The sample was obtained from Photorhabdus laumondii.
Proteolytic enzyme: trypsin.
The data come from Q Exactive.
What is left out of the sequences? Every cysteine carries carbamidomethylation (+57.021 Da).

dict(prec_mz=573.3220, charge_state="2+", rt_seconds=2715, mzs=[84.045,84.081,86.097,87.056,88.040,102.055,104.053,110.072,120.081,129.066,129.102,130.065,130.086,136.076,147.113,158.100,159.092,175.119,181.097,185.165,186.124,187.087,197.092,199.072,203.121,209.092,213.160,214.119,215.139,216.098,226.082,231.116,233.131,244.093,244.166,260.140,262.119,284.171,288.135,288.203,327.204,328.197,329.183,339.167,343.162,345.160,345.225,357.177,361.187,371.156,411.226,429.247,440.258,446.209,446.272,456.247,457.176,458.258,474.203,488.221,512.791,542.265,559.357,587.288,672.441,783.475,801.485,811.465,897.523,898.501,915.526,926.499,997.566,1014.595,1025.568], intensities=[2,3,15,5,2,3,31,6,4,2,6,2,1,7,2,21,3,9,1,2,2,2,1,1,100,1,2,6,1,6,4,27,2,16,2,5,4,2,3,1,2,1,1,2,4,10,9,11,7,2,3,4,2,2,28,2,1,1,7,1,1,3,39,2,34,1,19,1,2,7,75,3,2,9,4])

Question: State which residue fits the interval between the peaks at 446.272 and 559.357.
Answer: The gap comes to 113.085. The residue that fits is leucine or isoleucine (L/I), residue mass 113.084.

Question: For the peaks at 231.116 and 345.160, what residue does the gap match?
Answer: Here the gap is 114.044, a match for asparagine (N) with its residue mass of 114.043.

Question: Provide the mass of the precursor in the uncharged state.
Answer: Neutral mass: 1144.629 Da; formula: (m/z − 1.00728) × 2.

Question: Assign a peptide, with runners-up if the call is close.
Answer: MVNELITGLR
Est. probability: 99%

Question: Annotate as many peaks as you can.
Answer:
immonium E-H2O 84.045
immonium L/I 86.097
immonium N 87.056
immonium E 102.055
immonium M 104.053
y1 175.119
internal VN-CO 186.124
a2 203.121
internal VN 214.119
internal IT 215.139
internal NE-CO 216.098
internal NE-H2O 226.082
b2 231.116
internal NE 244.093
y2 288.203
y3-NH3 328.197
internal NEL-H2O 339.167
internal VNE 343.162
b3 345.160
y3 345.225
internal NEL 357.177
y4-NH3 429.247
a4 446.209
y4 446.272
internal VNEL 456.247
b4-NH3 457.176
b4 474.203
y5 559.357
b5 587.288
y6 672.441
y7-H2O 783.475
y7 801.485
y8-H2O 897.523
y8-NH3 898.501
y8 915.526
y9-NH3 997.566
y9 1014.595

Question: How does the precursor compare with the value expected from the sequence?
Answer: With a calculated m/z of 573.3210, the error comes to +1.8 ppm.

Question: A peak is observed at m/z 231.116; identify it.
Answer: That peak, m/z 231.116, is b2: the first 2 residues (MV), charge 1+.

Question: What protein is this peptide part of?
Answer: Triosephosphate isomerase (tpiA, Q7MYB3), residues 18 to 27.

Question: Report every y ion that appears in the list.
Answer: y1, y2, y3, y4, y5, y6, y7, y8 and y9.